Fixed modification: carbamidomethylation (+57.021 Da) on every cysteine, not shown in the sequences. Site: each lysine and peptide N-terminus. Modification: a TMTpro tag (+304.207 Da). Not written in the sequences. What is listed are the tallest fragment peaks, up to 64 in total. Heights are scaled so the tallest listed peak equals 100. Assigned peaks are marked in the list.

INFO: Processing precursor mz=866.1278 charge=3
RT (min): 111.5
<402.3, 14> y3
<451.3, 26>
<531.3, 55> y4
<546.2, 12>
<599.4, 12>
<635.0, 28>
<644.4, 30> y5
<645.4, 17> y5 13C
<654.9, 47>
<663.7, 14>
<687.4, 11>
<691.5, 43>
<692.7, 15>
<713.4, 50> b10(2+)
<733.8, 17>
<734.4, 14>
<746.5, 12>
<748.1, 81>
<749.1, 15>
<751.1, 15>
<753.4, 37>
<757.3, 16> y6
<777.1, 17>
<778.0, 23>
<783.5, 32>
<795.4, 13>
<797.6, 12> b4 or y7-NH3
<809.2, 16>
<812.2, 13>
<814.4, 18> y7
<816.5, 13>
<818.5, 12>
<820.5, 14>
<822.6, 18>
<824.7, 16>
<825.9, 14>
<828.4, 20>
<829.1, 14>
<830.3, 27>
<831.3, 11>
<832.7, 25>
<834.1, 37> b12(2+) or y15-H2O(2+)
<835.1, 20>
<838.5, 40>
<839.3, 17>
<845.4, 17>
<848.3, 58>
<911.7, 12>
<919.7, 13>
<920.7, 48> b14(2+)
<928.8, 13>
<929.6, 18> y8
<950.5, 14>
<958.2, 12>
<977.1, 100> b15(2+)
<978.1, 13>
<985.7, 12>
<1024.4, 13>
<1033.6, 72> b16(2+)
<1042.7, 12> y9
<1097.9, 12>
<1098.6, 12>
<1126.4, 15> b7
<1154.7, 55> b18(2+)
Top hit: FESEDLTSIVELDGLLEINR (very high, 99%)
Mods: only the fixed ones
Precursor error: +0.4 ppm
Intensity explained: 37%
Cleavages seen: 10 of 19
Observed mass: 2595.362 Da

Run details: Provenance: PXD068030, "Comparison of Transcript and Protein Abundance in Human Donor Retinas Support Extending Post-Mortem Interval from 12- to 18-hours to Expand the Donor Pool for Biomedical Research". The sample comes from Homo sapiens. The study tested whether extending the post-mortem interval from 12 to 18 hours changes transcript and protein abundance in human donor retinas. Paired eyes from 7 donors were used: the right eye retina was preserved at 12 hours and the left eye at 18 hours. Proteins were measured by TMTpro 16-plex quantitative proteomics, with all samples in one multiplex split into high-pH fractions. The sample: material: retina (macular punch inferior to fovea); mixed in multiplex: post-mortem interval 12 h and 18 h, 7 donors; fraction: high pH fraction 25% acetonitrile. Digested with trypsin. Fragmentation: CID; instrument: Orbitrap Eclipse. MS2 resolution: low (0.5 m/z tolerance).